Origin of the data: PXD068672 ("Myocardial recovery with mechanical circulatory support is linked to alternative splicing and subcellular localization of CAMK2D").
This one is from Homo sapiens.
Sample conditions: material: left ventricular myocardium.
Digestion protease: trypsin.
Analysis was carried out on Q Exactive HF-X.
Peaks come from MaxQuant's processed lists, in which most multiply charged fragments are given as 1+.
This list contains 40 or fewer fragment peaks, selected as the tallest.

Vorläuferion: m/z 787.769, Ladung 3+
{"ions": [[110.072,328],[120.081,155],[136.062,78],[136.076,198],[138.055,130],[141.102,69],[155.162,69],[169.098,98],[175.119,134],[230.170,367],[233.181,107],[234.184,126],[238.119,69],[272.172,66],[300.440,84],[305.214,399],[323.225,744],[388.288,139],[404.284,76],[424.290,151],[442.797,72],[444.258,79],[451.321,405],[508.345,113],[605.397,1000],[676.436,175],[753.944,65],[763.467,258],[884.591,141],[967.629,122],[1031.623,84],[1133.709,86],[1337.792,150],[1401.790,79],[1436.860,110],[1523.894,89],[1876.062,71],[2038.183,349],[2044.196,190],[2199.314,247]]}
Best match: [TMTpro]-FK[TMTpro]M[Oxidation]PS[Phospho]FGVSAPGK[TMTpro]
Match confidence: high
Chemical formula: C87[13C]21H173N18[15N]6O29PS
Calculated mass: 2360.2785 Da
Matched intensity: 42%
Protein: Protein AHNAK2 (AHNAK2, Q8IVF2)
Protein's organism: Homo sapiens
Residues whose order the peaks leave open: F1-K2, P4-V8
Fragment ions: y1 451.321, y2 508.345, y3 605.397, y4 676.436, y5 763.467, b2 884.591, b2²⁺ 442.797, b3 1031.623, b3-CH4SO 967.629, b7-H3PO4 1401.790, a1 424.290, imm F 120.081, tag ion 305.214